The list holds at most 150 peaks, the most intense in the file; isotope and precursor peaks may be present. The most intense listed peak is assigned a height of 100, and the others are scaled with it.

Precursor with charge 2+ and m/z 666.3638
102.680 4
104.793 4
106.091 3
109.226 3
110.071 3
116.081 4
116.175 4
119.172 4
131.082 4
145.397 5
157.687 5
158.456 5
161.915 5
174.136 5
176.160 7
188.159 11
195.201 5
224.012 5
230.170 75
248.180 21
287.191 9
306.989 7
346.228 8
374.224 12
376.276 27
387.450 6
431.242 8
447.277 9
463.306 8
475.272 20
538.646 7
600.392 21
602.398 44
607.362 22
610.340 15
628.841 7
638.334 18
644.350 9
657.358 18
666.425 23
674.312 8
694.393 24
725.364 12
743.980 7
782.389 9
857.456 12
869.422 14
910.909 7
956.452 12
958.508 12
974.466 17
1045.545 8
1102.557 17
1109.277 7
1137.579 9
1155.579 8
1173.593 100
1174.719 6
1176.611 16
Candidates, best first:
#1 [TMT6plex]-GSTYSGSSK[TMT6plex] (0.99)
Modified residues: a TMT 6/10/11-plex tag on the N-terminus and a TMT 6/10/11-plex tag on K9
Formula: C51[13C]8H96N12[15N]2O20
Calculated monoisotopic mass: 1330.7134 Da
Identified fragments: whole tag = 230.170, y1+ = 376.276, y5+ = 694.393, y4+ = 607.362, b3+ = 475.272, prec-H2O++ = 657.358, b4+ = 638.334, a4+ = 610.340, b7+ = 869.422, b2+ = 374.224, b8+ = 956.452, b5+ = 725.364, y7+ = 958.508, y6+ = 857.456, b6+ = 782.389, b1+ = 287.191, a3+ = 447.277, y8+ = 1045.545, a2+ = 346.228, y2+ = 463.306

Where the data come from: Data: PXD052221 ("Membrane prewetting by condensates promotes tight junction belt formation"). The sample was obtained from Canis lupus familiaris. The sample: strain: MDCK-II. Protease: trypsin. The peptides were measured on Orbitrap Fusion Lumos.